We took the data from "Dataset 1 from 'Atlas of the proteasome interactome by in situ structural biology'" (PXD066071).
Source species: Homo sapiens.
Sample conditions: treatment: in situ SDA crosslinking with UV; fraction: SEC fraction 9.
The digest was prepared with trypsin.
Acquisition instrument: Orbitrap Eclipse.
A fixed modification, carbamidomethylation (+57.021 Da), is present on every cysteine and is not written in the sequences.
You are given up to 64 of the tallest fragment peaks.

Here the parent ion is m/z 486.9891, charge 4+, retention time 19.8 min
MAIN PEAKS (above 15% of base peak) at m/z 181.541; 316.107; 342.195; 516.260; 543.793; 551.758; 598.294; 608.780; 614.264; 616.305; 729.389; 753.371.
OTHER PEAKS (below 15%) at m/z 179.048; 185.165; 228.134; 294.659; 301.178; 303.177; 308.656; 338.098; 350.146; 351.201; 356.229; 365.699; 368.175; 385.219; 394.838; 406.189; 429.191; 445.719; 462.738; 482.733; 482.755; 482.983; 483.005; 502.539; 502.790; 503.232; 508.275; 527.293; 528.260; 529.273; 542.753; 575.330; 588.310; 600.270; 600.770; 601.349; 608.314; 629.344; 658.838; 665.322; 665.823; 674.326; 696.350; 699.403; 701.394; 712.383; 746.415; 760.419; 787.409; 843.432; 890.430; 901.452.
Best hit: VRESGSLNPDHGPAVIHC
Certainty: 99%
Mods: only the fixed ones | Monoisotopic mass: 1943.9272 Da | Explained intensity: 63% | Bonds covered: 13 of 17 | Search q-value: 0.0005 | Species: Homo sapiens | Observed mass: 1943.927 Da | Termini: one end was not made by the enzyme
Peak identities: y1 = 179.048, internal-LN = 228.134, b6^2 = 308.656, y2 = 316.107, internal-PDH = 350.146, y10^3 = 368.175, b3 = 385.219, y11^3 = 406.189, y3 = 429.191, y8^2 = 445.719, precursor-NH3^4 = 482.733, precursor-NH3^4 13C = 482.983, y9^2 = 503.232, y4 = 528.260, b5 = 529.273, y10-H2O^2 = 542.753, y10^2 = 551.758, a6 = 588.310, b6-H2O = 598.294, y11-NH3^2 = 600.270, y11-NH3^2 13C = 600.770, y11^2 = 608.780, b6 = 616.305, y12^2 = 665.322, y12^2 13C = 665.823, y6 = 696.350, a7 = 701.394, b7 = 729.389, y7 = 753.371, b8 = 843.432, y8 = 890.430